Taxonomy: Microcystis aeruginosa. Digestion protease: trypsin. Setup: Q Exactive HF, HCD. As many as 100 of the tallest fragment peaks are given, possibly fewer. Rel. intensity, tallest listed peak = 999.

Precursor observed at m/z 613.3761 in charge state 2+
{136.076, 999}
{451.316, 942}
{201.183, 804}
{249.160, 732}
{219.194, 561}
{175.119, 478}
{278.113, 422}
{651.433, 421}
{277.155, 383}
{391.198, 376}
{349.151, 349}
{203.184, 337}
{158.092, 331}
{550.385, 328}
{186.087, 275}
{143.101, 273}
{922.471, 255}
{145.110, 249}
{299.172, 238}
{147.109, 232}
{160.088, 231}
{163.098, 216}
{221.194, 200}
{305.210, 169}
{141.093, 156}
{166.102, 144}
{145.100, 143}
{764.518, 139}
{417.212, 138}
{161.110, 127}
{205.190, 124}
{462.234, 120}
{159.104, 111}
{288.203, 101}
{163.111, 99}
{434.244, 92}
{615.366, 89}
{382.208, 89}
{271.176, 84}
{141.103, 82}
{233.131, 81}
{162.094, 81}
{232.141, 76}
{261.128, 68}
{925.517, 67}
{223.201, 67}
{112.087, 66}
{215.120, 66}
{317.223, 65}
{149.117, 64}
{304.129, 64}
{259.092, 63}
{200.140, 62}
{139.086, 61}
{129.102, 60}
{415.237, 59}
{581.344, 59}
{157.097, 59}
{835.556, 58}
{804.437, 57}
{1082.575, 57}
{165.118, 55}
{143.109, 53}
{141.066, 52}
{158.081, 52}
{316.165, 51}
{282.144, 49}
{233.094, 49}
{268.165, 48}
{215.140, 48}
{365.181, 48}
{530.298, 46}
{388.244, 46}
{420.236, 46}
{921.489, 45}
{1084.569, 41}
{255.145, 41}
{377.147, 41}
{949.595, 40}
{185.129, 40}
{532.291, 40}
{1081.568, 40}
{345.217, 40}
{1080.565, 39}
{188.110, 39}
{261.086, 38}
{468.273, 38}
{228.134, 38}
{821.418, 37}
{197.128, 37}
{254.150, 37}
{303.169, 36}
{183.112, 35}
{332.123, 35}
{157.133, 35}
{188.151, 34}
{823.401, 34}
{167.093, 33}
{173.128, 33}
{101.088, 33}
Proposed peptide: IYNALTVK(+304.21) (very strong, 99%)
Mods: an iTRAQ 8-plex tag on K8
Calculated mass: 1224.7385 Da
Share of listed intensity explained: 36%
Cleavages seen: 6 of 7
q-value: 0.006
Taxon: Microcystis aeruginosa
Residues whose order the peaks leave open: I1-Y2
Annotation: 136.076 imm Y, 451.316 y1, 249.160 a2, 651.433 y3, 277.155 b2, 391.198 b3, 349.151 YNA internal, 550.385 y2, 299.172 NAL internal, 305.210 cleaved tag, 764.518 y4, 462.234 b4, 835.556 y5, 949.595 y6